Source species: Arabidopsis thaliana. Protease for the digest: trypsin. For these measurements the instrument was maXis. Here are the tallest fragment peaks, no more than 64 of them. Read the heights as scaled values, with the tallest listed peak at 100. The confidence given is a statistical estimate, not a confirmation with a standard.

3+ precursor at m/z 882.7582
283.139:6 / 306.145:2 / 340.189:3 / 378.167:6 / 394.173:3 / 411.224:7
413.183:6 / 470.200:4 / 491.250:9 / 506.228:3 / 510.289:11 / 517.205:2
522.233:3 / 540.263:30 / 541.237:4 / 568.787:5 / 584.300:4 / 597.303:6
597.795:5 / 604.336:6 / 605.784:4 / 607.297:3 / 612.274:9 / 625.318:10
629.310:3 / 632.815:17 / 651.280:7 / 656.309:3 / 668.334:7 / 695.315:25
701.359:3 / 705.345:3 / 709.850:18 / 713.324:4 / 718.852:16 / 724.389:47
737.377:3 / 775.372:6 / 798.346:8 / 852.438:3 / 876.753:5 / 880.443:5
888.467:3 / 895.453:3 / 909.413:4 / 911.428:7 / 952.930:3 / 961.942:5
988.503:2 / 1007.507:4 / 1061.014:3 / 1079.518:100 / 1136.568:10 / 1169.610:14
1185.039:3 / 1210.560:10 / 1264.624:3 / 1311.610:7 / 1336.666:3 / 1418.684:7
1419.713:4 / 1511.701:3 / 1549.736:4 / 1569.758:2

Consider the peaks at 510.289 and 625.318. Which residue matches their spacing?
Delta = 115.029; match: aspartate (D) (residue mass 115.027).

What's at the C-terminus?
It is lysine (K).

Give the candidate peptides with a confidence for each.
APELVDVPWEGAATMPALFEQSC[Carbamidomethyl]K
Estimated probability: 0.99

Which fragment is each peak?
internal PEL 340.189, y3 394.173, b4 411.224, internal PWE 413.183, internal PWEG 470.200, b5 510.289, y4 522.233, y9++ 540.263, internal PWEGA 541.237, y10++ 605.784, internal PWEGAA 612.274, b6 625.318, y5 651.280, y11++ 656.309, b7 724.389, y6 798.346, parent-H2O+++ 876.753, y7 911.428, y17-H2O++ 952.930, y17++ 961.942, y9 1079.518, b10 1136.568, y10 1210.560, b12 1264.624, y11 1311.610, b14-H2O 1418.684, b15-H2O 1549.736

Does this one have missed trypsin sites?
Count: 0.

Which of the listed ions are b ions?
b4, b5, b6, b7, b10 and b12.

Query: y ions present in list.
y3, y4, y5, y6, y7, y9, y10, y11 and y17.